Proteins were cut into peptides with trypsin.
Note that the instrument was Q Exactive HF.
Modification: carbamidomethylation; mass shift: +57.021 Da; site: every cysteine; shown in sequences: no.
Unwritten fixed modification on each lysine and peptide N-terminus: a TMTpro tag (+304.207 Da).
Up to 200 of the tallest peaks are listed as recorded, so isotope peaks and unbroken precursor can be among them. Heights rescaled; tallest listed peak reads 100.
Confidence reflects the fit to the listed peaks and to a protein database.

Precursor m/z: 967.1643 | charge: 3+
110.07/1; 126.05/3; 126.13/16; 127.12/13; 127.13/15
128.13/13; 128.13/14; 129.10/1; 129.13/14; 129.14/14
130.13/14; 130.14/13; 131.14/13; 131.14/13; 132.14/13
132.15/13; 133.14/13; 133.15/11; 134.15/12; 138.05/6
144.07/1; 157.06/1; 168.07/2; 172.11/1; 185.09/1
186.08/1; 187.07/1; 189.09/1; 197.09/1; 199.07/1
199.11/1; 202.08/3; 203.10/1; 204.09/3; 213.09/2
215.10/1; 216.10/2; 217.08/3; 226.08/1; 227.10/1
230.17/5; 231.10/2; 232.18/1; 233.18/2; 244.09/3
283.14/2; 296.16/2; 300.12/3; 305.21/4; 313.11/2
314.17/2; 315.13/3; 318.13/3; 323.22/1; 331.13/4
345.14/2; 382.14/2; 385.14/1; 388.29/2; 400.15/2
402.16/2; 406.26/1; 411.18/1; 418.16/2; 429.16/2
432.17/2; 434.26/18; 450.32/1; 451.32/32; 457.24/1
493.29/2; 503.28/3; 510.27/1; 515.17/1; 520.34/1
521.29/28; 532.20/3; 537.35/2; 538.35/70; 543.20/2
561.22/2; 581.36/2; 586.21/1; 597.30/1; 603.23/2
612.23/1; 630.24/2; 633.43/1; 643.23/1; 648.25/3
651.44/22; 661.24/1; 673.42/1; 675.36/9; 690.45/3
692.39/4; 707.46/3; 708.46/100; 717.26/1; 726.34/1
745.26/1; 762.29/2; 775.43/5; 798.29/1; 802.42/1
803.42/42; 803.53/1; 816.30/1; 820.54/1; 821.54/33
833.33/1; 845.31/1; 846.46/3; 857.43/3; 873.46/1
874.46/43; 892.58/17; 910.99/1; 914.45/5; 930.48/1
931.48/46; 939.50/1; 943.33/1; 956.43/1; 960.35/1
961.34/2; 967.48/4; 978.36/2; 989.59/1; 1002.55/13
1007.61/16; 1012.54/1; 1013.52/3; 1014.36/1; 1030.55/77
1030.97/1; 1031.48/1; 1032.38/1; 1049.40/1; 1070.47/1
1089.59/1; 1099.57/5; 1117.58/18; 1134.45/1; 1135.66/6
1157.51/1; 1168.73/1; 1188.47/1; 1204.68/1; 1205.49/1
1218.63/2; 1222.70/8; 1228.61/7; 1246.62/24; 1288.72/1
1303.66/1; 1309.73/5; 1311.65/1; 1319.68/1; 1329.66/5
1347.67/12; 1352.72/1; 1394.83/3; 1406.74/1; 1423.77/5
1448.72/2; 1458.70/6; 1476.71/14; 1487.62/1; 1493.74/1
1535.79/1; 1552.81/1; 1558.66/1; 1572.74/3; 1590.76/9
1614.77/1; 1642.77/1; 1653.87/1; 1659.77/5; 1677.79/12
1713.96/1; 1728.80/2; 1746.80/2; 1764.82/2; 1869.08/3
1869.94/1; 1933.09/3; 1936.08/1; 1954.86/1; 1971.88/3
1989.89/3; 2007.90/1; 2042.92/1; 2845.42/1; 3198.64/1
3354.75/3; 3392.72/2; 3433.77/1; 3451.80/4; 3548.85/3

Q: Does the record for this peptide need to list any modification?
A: None to report.

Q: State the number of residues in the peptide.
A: A total of 23 residues.

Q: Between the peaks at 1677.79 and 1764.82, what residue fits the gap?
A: The gap equals 87.03 and corresponds to serine (S), which has a residue mass of 87.03.

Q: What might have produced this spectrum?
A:
1. ESPGQAGVSETENSSQDALGLSK (prob. 99%)

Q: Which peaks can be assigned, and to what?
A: 126.13 reporter ion, 127.12 reporter ion, 127.13 reporter ion, 128.13 reporter ion, 128.13 reporter ion, 129.13 reporter ion, 129.14 reporter ion, 130.13 reporter ion, 130.14 reporter ion, 131.14 reporter ion, 131.14 reporter ion, 132.14 reporter ion, 132.15 reporter ion, 133.14 reporter ion, 133.15 reporter ion, 134.15 reporter ion, 185.09 internal SP, 187.07 internal DA, 189.09 internal SE-CO, 199.07 internal SE-H2O, 202.08 internal NS, 203.10 internal ET-CO, 213.09 internal ET-H2O, 216.10 internal SQ, 217.08 internal SE, 226.08 internal EN-H2O, 231.10 internal ET, 244.09 internal EN, 283.14 internal PGQ, 300.12 internal SET-H2O, 305.21 whole tag, 313.11 internal ENS-H2O, 315.13 internal QDA, 318.13 internal SET, 331.13 internal ENS, 345.14 internal TEN, 402.16 internal SQDA, 406.26 a1+, 418.16 internal ENSS, 432.17 internal TENS, 434.26 b1+, 451.32 y1+, 493.29 a2+, 503.28 b2-H2O+, 510.27 internal PGQAGV, 520.34 y2-H2O+, 521.29 b2+, 538.35 y2+, 633.43 y3-H2O+, 651.44 y3+, 675.36 b4+, 690.45 y4-H2O+, 708.46 y4+, 775.43 a5+, 803.42 b5+, 803.53 y5-H2O+, 821.54 y5+, 846.46 a6+, 857.43 b6-NH3+, 874.46 b6+, 892.58 y6+, 914.45 b7-NH3+, 931.48 b7+, 989.59 y7-H2O+, 1002.55 a8+, 1007.61 y7+, 1012.54 b8-H2O+, 1013.52 y17++, 1030.55 b8+, 1089.59 a9+, 1099.57 b9-H2O+, 1117.58 b9+, 1135.66 y8+, 1204.68 y9-H2O+, 1218.63 a10+, 1222.70 y9+, 1228.61 b10-H2O+, 1246.62 b10+, 1309.73 y10+, 1319.68 a11+, 1329.66 b11-H2O+, 1347.67 b11+, 1406.74 y11-NH3+, 1423.77 y11+, 1448.72 a12+, 1458.70 b12-H2O+, 1476.71 b12+, 1535.79 y12-NH3+, 1552.81 y12+, 1572.74 b13-H2O+, 1590.76 b13+, 1653.87 y13+, 1659.77 b14-H2O+, 1677.79 b14+, 1746.80 b15-H2O+, 1764.82 b15+, 1869.94 y15+, 1989.89 b17-H2O+, 2007.90 b17+

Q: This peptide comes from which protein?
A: PTPRF interacting protein alpha 1 (Ppfia1, A0A0G2K3L9), residues 859 to 881 (shared; other genes: 1).

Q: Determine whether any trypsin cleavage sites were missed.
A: None were missed.